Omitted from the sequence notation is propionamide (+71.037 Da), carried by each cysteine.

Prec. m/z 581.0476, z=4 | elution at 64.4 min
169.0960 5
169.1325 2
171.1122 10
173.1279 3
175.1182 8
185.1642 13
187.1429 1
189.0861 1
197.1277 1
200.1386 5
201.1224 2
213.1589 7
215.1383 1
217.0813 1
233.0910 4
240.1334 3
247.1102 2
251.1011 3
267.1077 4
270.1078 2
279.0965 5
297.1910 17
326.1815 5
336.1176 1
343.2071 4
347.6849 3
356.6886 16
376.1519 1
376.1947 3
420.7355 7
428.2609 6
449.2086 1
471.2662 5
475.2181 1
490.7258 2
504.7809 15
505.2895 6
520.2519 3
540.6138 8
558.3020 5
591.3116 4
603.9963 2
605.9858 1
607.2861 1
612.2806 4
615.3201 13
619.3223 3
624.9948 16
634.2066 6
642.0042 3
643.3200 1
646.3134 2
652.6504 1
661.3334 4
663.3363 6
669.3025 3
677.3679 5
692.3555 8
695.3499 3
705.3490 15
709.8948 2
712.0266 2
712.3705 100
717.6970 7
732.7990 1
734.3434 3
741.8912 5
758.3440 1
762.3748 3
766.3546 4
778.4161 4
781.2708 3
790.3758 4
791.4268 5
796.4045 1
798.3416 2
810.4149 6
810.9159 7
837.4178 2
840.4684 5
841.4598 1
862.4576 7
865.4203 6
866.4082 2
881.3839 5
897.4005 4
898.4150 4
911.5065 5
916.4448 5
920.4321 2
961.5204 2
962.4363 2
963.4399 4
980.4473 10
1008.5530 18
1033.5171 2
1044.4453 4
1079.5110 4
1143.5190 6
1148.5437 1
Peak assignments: 712.3705 y8 | 1008.5530 y11 | 297.1910 int. PAK | 356.6886 y8++ | 624.9948 y19+++ | 504.7809 y11++ | 615.3201 y7 | 171.1122 b2 | 175.1182 y1 | 540.6138 y16+++ | 810.9159 y16++ isotope | 420.7355 y9++ | 717.6970 y21+++ | 810.4149 y16++ | 663.3363 y20+++ | 911.5065 y10 | 200.1386 int. AK | 558.3020 y6 | 677.3679 y14++ | 471.2662 y5 | 741.8912 y15++ | 279.0965 int. YD | 169.0960 int. PA | 840.4684 y9 | 326.1815 y3-NH3 | 343.2071 y3 | 778.4161 y16-CH4SO++ | 267.1077 int. HE | 619.3223 y13-NH3++ | 695.3499 y8-NH3 | 347.6849 y8-H2O++ | 251.1011 int. YD-CO | 240.1334 int. APA | 270.1078 int. DGP | 247.1102 int. VM[+15.9949] | 169.1325 int. PV-CO | 796.4045 b15-H2O++ | 376.1519 int. EVM[+15.9949] | 605.9858 y18+++ | 336.1176 int. YDG | 475.2181 int. EVM[+15.9949]V | 197.1277 int. PV
Top candidate: GLYDGPVHEVM[+15.9949]VPAKPGSGAPAR 99%
Modifications: oxidation on M11 | Molecular formula: C102H161N29O31S | Calculated monoisotopic mass: 2320.1634 Da | Precursor mass error: -0.9 ppm | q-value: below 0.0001 | Measured neutral mass: 2320.161 Da

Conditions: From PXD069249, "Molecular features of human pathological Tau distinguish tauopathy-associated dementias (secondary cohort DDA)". Sample source (organism): Homo sapiens. Pathological Tau was isolated from post-mortem brain tissue of people with different tauopathies to find disease-specific molecular features. This subset compares progressive supranuclear palsy, corticobasal degeneration and Pick's disease in one brain region (Brodmann area 39). Experimental condition: material: brain tissue, Brodmann area 39; extract: sarkosyl-insoluble fraction; clinical group: corticobasal degeneration. The protease here was trypsin. Fragmentation was carried out by HCD, with Q Exactive HF as the instrument.